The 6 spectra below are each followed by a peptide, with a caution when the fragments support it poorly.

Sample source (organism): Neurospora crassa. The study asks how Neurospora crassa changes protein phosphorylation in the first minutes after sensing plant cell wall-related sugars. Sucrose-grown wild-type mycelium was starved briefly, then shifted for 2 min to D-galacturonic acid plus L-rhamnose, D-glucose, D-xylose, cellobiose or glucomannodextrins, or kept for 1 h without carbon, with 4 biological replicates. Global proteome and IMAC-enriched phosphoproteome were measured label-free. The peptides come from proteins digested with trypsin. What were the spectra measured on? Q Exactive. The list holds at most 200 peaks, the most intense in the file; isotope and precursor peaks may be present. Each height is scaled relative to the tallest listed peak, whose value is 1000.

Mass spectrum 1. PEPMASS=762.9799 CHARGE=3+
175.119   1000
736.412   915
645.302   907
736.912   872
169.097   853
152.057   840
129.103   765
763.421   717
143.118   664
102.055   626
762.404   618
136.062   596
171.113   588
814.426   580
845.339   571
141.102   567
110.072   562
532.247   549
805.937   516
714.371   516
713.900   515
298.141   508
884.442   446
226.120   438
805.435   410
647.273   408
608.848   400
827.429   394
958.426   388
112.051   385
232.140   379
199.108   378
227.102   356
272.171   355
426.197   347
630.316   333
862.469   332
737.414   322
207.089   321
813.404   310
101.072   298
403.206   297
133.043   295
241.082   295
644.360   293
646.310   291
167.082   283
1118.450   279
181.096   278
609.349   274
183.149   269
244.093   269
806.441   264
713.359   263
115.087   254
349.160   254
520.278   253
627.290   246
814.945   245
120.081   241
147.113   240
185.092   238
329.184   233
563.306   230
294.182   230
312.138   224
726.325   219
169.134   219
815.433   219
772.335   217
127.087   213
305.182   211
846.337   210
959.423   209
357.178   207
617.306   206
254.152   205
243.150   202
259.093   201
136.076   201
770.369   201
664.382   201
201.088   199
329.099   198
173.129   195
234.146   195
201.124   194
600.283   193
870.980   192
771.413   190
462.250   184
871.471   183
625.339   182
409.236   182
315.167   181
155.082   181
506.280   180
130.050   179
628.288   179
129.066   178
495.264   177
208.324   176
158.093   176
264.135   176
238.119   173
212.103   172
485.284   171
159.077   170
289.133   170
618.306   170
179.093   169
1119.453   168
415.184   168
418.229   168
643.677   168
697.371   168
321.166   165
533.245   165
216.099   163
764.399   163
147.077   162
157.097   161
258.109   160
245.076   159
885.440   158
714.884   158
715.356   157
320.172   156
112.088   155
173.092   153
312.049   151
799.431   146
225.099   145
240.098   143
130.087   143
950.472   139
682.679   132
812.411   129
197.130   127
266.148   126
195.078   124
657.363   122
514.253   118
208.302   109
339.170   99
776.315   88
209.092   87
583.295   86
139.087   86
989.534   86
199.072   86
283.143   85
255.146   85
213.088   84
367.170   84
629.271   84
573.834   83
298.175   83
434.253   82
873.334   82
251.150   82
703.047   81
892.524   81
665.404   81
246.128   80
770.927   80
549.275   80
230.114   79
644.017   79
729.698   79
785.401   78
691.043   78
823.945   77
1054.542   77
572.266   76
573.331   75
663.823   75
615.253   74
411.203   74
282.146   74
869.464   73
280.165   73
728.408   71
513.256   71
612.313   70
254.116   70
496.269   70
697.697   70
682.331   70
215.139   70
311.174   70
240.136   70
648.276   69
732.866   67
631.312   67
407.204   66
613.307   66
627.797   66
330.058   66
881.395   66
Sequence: C(cam)KDAGIPAEQC(cam)IS(ph)EDEGNGR as its M+1 isotope
Assignment confidence: 0.98
Lower-ranked matches: -
Backbone bonds with an ion: 9 of 19
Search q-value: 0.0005
Assigned peaks: y1 175.12 | y2 232.14 | y4 403.21 | y5 532.25 | y6 647.27 | y7 776.32 | b2 289.13 | b6 645.30 | b8 2+ 407.20 | y1-NH3 158.09 | y8-H3PO4 845.34 | y9-H3PO4 958.43 | y10-H3PO4 1118.45 | b6-H2O 627.29 | a1 133.04 | a6 617.31 | immonium Q 101.07 | immonium E 102.06 | immonium R-NH3 112.09 | a6 isotope 618.31 | b6-H2O isotope 628.29 | b6 isotope 646.31 | y6 isotope 648.28 | y8-H3PO4 isotope 846.34 | y9-H3PO4 isotope 959.42 | y10-H3PO4 isotope 1119.45

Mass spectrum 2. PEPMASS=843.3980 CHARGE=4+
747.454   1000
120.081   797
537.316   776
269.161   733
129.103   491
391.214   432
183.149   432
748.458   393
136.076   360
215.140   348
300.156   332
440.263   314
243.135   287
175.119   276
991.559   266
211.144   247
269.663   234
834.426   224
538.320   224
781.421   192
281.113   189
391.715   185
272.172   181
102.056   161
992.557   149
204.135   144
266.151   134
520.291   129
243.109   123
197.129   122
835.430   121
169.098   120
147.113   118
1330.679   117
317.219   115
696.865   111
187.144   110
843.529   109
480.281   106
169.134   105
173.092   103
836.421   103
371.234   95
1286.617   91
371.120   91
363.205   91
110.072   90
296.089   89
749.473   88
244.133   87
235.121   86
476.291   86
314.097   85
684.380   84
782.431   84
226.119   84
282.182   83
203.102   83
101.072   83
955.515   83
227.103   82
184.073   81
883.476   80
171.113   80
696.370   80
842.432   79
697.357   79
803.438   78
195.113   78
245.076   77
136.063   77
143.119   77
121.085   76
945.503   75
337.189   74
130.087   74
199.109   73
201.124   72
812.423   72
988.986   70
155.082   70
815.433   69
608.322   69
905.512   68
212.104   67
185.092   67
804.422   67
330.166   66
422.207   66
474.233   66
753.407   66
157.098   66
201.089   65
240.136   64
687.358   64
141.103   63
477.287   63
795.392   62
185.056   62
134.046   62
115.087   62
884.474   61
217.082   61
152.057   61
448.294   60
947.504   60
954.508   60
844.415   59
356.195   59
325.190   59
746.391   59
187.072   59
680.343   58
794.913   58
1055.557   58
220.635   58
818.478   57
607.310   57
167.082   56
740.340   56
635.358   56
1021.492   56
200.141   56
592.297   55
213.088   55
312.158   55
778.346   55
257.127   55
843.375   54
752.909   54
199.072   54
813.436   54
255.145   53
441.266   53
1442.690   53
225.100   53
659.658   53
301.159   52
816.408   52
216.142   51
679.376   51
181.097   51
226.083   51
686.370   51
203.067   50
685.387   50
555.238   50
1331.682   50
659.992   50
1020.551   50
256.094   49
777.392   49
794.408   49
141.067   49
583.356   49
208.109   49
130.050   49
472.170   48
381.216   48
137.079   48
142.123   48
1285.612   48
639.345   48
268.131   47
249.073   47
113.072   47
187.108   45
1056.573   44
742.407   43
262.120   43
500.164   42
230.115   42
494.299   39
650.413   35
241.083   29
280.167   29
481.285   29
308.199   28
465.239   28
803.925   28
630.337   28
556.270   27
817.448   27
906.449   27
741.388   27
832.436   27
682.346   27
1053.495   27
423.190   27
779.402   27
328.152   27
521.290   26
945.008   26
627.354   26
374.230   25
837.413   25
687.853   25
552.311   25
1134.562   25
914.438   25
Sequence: QPVDKKPETGT(ph)IDLTGTDDEEDSAPLPPAPR as its M+1 isotope
Assignment confidence: 0.35
Lower-ranked matches: QPVDKKPET(ph)GTIDLTGTDDEEDSAPLPPAPR as its M+1 isotope [0.35]; QPVDKKPETGTIDLT(ph)GTDDEEDSAPLPPAPR as its M+1 isotope [0.10]; QPVDKKPETGTIDLTGT(ph)DDEEDSAPLPPAPR as its M+1 isotope [0.05]; other [0.15]
Assigned peaks for the first candidate: y1 175.12 | y2 272.17 | y4 440.26 | y4 2+ 220.64 | y5 537.32 | y5 2+ 269.16 | y7 747.45 | y7 2+ 374.23 | y10 1020.55 | b2 226.12 | b3 325.19 | y2-NH3 255.15 | y5-NH3 520.29 | b2-H2O 208.11 | b4-H2O 422.21 | b4-NH3 423.19 | b6-NH3 679.38 | b13-H3PO4 2+ 696.37 | b14-H3PO4 2+ 752.91 | a1 101.07 | internal-PPA 266.15 | internal-APL 282.18 | internal-PLP 308.20 | internal-PVD 312.16 | internal-PET 328.15 | internal-DLT 330.17 | internal-PPAP 363.21 | internal-PLPPA 476.29 | immonium E 102.06 | y5 2+ isotope 269.66 | y4 isotope 441.27 | y5-NH3 isotope 521.29 | y5 isotope 538.32 | y7 isotope 748.46 | b14-H3PO4 2+ isotope 753.41

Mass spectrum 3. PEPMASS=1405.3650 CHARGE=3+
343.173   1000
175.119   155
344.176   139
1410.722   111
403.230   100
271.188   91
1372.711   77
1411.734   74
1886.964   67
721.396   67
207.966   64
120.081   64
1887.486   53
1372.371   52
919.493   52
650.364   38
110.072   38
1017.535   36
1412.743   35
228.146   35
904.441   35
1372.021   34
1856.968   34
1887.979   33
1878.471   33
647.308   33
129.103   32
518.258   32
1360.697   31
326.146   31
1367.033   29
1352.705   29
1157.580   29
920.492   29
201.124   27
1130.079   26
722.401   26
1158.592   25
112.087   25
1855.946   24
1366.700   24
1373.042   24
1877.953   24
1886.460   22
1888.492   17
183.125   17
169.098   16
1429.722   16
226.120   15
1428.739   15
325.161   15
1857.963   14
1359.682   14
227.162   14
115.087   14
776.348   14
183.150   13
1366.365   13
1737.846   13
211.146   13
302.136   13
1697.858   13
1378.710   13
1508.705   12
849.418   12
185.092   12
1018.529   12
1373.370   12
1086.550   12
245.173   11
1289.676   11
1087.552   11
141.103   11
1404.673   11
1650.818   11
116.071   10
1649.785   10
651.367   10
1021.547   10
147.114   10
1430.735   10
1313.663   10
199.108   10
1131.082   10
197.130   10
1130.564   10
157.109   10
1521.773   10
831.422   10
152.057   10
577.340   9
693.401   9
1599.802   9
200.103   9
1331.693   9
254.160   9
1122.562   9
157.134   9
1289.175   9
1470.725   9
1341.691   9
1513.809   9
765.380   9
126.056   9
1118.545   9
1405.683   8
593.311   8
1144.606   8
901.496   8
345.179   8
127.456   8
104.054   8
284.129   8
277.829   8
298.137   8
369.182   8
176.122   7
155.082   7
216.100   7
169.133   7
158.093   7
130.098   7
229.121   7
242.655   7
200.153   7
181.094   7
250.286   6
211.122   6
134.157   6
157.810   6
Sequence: RADPPIAPTPQNTPLNTAPISSHAQQPGVAS(ph)IKEEDLDR as its M+2 isotope
Assignment confidence: 0.60
Lower-ranked matches: RADPPIAPTPQN(deam)TPLNTAPISSHAQQPGVAS(ph)IKEEDLDR as its M+1 isotope [0.25]; RADPPIAPTPQNTPLN(deam)TAPISSHAQQPGVAS(ph)IKEEDLDR as its M+1 isotope [0.05]; RADPPIAPTPQ(deam)NTPLNTAPISSHAQQPGVAS(ph)IKEEDLDR as its M+1 isotope [0.05]
Assigned peaks for the first candidate: y1 175.12 | y3 403.23 | y4 518.26 | y5 647.31 | y6 776.35 | y7 904.44 | y8 1017.54 | y13 1508.71 | y35 2+ 1886.96 | b2 228.15 | b3 343.17 | b6 650.36 | b7 721.40 | b9 919.49 | b11 1144.61 | b13 1359.68 | b18 1855.95 | b26 2+ 1352.71 | b28 2+ 1429.72 | y1-H2O 157.11 | y1-NH3 158.09 | y9-H3PO4 1086.55 | y10-H3PO4 1157.58 | y12-H3PO4 1313.66 | y13-H3PO4 1410.72 | y16-H3PO4 1737.85 | y21-H3PO4 2+ 1130.08 | y27-H3PO4 2+ 1428.74 | y35-H2O 2+ 1877.95 | y36-H3PO4 2+ 1886.46 | b2-NH3 211.12 | b3-H2O 325.16 | b3-NH3 326.15 | b9-H2O 901.50 | b13-H2O 1341.69 | a2 200.15 | a7 693.40 | precursor-H3PO4 3+ 1372.02 | internal-AP-CO 141.10 | internal-PG 155.08 | internal-AP 169.10 | internal-PI-CO 183.15 | internal-PT 199.11 | internal-AQ 200.10 | internal-IS 201.12 | internal-PI 211.15 | internal-NT 216.10 | internal-PQ 226.12 | internal-DL 229.12 | internal-PPIAPT 577.34 | immonium H 110.07 | immonium R-NH3 112.09 | y1 isotope 176.12 | b3 isotope 344.18 | b3 2nd isotope 345.18 | b6 isotope 651.37 | b7 isotope 722.40 | b9 isotope 920.49 | y9-H3PO4 isotope 1087.55 | y10-H3PO4 isotope 1158.59 | b13 isotope 1360.70 | y13-H3PO4 isotope 1411.73 | y13-H3PO4 2nd isotope 1412.74

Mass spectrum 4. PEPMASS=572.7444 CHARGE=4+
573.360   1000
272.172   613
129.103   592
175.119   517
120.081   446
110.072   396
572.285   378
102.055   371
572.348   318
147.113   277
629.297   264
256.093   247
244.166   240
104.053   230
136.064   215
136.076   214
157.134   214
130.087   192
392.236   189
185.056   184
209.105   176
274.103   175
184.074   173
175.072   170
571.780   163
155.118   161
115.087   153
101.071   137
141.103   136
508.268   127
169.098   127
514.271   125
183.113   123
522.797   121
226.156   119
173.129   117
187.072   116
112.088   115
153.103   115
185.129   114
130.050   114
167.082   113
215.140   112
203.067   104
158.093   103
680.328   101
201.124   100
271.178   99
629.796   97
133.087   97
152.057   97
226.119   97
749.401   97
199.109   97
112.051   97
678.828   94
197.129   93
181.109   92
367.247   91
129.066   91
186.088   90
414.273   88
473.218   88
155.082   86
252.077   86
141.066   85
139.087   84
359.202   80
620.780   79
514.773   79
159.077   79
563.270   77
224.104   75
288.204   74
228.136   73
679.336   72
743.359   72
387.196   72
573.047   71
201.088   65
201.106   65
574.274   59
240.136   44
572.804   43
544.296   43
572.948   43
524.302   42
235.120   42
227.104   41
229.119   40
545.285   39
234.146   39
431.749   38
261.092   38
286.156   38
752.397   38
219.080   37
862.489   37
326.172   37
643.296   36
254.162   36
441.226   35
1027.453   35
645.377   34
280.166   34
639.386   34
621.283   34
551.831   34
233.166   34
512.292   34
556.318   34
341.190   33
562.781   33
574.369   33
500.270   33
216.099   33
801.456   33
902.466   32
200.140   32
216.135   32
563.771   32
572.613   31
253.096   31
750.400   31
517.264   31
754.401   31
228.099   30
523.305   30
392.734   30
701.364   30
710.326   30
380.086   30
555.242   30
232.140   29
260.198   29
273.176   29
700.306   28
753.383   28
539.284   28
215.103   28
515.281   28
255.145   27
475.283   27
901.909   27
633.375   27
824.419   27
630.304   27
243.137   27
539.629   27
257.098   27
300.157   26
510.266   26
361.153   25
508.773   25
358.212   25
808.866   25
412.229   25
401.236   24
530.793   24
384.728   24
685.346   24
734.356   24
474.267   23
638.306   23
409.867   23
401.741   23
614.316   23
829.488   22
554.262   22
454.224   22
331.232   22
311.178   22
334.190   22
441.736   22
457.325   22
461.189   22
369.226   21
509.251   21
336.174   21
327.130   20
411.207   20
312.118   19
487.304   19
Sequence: DSAIADMEVDDEDGTRKS(ph)PR as its M+1 isotope
Assignment confidence: 0.70
Lower-ranked matches: DSAIADMEVDDEDGT(ph)RKSPR as its M+1 isotope [0.25]
Assigned peaks for the first candidate: y1 175.12 | y2 272.17 | y6 824.42 | y7 2+ 441.23 | y10 2+ 620.78 | b2 203.07 | b3 274.10 | b4 387.20 | y1-NH3 158.09 | y2-H2O 254.16 | y2-NH3 255.15 | y3-H3PO4 341.19 | y7-H3PO4 2+ 392.24 | y9-H3PO4 2+ 514.27 | y9-H2O 2+ 554.26 | y11-H3PO4 2+ 629.30 | y12-H3PO4 2+ 678.83 | y13-H3PO4 2+ 743.36 | y14-H3PO4 2+ 808.87 | y16-H3PO4 2+ 901.91 | b2-H2O 185.06 | b3-H2O 256.09 | b6-H2O 555.24 | a2 175.07 | internal-IAD 300.16 | immonium E 102.06 | immonium M 104.05 | immonium R-NH3 112.09 | b3-H2O isotope 257.10 | y2 isotope 273.18 | y7-H3PO4 2+ isotope 392.73 | y9-H3PO4 2+ isotope 514.77 | y10 2+ isotope 621.28 | y11-H3PO4 2+ isotope 629.80 | y12-H3PO4 2+ isotope 679.34

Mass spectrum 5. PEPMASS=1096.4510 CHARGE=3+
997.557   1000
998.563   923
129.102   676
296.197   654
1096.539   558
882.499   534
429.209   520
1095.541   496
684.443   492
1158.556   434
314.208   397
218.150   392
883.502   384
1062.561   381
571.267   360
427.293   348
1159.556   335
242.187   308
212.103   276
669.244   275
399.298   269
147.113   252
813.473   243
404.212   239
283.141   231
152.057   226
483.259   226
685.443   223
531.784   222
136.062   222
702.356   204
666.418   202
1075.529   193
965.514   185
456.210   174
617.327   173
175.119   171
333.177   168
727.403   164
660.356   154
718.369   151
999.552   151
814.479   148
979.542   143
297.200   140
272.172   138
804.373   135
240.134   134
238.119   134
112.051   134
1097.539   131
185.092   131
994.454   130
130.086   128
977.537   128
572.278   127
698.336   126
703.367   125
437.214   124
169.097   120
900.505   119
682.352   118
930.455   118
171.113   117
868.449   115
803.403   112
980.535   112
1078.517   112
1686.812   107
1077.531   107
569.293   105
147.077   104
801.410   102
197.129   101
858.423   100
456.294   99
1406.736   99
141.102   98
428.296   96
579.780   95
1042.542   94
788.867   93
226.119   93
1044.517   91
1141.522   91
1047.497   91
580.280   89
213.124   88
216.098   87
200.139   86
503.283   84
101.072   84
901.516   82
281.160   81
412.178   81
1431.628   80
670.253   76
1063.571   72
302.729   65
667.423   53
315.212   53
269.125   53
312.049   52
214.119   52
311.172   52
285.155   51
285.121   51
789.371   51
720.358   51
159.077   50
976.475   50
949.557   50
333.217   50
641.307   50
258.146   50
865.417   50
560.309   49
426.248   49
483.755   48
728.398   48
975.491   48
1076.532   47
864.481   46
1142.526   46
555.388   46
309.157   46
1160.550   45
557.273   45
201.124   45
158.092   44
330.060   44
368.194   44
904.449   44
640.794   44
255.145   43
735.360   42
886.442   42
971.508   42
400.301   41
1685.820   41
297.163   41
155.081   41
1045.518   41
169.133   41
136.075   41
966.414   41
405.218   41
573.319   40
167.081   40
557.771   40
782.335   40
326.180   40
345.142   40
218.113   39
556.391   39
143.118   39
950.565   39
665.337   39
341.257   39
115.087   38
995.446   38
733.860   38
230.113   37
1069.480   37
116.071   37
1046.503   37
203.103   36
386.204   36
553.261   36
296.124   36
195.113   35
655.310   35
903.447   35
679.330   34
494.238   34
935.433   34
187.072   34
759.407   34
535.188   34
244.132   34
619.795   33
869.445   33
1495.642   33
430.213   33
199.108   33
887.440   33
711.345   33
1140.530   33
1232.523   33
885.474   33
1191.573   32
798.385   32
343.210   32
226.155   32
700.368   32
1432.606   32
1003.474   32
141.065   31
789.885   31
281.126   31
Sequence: APTRFETTAS(ph)NPAS(ph)AQGDDDVEM(ox)TGGVADAK as its M+2 isotope
Assignment confidence: 0.95
Lower-ranked matches: -
Backbone bonds with an ion: 18 of 30
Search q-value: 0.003
Assigned peaks: y1 147.11 | y2 218.15 | y3 333.18 | y4 404.21 | y5 503.28 | y6 560.31 | y7 617.33 | y8 718.37 | y9 865.42 | y10 994.45 | y15 1495.64 | b2 169.10 | b4 426.25 | b5 573.32 | b6 702.36 | b7 803.40 | b8 904.45 | b9 975.49 | y1-H2O 129.10 | y1-NH3 130.09 | y2-H2O 200.14 | y2-NH3 201.12 | y4-H2O 386.20 | y8-H2O 700.37 | y9-CH4SO 801.41 | y10-CH4SO 930.46 | y15-CH4SO 1431.63 | y20-H3PO4 2+ 966.41 | b8-H2O 886.44 | b10-H3PO4 1044.52 | b11-H3PO4 1158.56 | b11-H3PO4 2+ 579.78 | a2 141.10 | immonium Q 101.07 | y4 isotope 405.22 | b11-H3PO4 2+ isotope 580.28 | b8-H2O isotope 887.44 | b10-H3PO4 isotope 1045.52 | b11-H3PO4 isotope 1159.56 | b11-H3PO4 2nd isotope 1160.55

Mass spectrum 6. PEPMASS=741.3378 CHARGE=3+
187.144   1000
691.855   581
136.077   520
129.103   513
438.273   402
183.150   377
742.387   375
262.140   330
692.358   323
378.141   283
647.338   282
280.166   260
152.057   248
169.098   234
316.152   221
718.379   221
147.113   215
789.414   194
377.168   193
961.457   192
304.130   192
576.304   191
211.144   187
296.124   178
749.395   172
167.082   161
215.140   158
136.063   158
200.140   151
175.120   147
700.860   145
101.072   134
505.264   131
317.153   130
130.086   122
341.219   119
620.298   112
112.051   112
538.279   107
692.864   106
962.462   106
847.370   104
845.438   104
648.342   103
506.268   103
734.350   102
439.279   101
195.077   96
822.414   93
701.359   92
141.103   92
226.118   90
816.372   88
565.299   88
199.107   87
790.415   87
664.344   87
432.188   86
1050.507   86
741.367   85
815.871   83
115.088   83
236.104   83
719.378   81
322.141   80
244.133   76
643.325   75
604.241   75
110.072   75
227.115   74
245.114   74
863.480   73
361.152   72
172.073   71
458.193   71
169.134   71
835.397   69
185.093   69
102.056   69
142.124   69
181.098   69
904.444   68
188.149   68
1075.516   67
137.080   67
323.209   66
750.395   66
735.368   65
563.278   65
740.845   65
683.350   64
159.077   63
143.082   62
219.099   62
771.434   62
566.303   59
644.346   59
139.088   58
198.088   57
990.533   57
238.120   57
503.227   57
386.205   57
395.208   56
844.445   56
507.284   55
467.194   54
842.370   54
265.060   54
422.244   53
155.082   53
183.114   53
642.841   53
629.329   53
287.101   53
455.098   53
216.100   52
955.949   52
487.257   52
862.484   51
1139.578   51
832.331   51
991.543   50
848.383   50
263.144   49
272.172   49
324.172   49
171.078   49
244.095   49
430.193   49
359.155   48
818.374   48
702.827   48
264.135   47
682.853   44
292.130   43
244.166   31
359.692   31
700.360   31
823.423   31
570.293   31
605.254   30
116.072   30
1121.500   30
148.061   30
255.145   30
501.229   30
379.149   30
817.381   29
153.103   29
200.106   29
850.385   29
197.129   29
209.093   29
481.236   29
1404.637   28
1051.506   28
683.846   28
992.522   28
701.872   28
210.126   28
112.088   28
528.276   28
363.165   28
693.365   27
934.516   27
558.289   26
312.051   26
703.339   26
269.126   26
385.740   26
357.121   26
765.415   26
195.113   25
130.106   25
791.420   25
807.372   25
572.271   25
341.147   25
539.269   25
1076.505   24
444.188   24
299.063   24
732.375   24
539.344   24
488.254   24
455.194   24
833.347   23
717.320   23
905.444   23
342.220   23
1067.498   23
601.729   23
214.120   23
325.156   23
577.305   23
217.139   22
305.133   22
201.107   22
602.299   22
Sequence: TIPIS(ph)PEGGNTNGDAAAAKDDK
Assignment confidence: 0.95
Lower-ranked matches: -
Backbone bonds with an ion: 14 of 21
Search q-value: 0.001
Assigned peaks: y1 147.11 | y2 262.14 | y3 377.17 | y4 505.26 | y5 576.30 | y6 647.34 | y6 2+ 324.17 | y7 718.38 | y7 2+ 359.69 | y8 789.41 | y8 2+ 395.21 | y9 904.44 | y10 961.46 | y10 2+ 481.24 | y11 1075.52 | y15 1404.64 | y15 2+ 702.83 | y17 2+ 815.87 | b2 215.14 | b7 818.37 | y1-H2O 129.10 | y1-NH3 130.09 | y2-H2O 244.13 | y2-NH3 245.11 | y3-H2O 359.16 | y4-H2O 487.26 | y5-H2O 558.29 | y6-H2O 629.33 | y7-H2O 700.36 | y8-H2O 2+ 386.21 | y17-NH3 2+ 807.37 | y18-H3PO4 2+ 850.39 | b2-H2O 197.13 | a2 187.14 | internal-AAA 214.12 | internal-EGG 244.10 | internal-NGD 287.10 | internal-PEGG 341.15 | internal-PIS(ph) 378.14 | internal-AKDD 430.19 | internal-PEGGN 455.19 | internal-PIS(ph)PE 604.24 | immonium E 102.06 | y1-H2O isotope 130.11 | a2 isotope 188.15 | y2 isotope 263.14 | y5 isotope 577.31 | y6 isotope 648.34 | y7 isotope 719.38 | y8 isotope 790.42 | y8 2nd isotope 791.42 | y17 2+ isotope 816.37 | y9 isotope 905.44 | y10 isotope 962.46